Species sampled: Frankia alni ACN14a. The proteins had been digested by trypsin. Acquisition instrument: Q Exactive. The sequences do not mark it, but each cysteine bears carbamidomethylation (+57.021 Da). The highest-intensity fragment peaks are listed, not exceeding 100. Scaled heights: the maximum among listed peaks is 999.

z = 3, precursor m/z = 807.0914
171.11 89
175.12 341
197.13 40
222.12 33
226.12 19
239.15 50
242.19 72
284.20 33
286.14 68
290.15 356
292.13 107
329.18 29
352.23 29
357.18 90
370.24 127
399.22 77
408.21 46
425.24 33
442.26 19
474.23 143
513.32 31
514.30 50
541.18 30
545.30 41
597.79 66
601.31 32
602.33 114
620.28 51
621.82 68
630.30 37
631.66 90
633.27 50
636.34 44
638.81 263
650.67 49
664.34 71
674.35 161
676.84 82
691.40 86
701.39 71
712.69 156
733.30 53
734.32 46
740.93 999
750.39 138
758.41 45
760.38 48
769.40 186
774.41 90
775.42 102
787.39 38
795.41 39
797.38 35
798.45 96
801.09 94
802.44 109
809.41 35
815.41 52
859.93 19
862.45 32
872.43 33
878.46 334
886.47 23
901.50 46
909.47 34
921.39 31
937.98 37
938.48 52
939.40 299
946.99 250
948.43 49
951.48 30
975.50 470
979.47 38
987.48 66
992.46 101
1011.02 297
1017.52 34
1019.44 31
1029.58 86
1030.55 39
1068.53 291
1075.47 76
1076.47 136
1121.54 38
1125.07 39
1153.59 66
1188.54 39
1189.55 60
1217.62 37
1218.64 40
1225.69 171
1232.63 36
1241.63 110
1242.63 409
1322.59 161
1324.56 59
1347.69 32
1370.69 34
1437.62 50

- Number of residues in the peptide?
  24 amino acid residues.

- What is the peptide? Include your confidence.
  1. LGLDAGHCDVRPVGAVTVGLAGER (0.99)

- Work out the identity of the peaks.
  y15++ = 740.93, y19++ = 975.50, y1+ = 175.12, y17++ = 878.46, b9+ = 939.40, y20++ = 1011.02, y21++ = 1068.53, y18++ = 946.99, y13+ = 1225.69, y21+++ = 712.69, y22+++ = 750.39, y6+ = 602.33, y8+ = 802.44, y16++ = 798.45, prec-H2O+++ = 801.09, internal GLDA = 357.18, b2+ = 171.11, y14++ = 691.40, y11+ = 1029.58, b4+ = 399.22, b7+ = 664.34, y7+ = 701.39, internal GLD = 286.14, y23++ = 1153.59, b11++ = 597.79, y18-NH3++ = 938.48, y9+ = 901.50, a7+ = 636.34, y5+ = 545.30, internal PV = 197.13, y22++ = 1125.07, b19++ = 937.98, b16++ = 809.41, b18++ = 909.47, b3+ = 284.20, b9-H2O+ = 921.39, internal GAVT = 329.18, b17++ = 859.93
Probable second peptide in the scan: AYGMLGADVSGDPSDR, 2+, precursor 805.86. Ions: y2+ = 290.15, b3+ = 292.13, y4+ = 474.23, y11+ = 1075.47, y12+ = 1188.54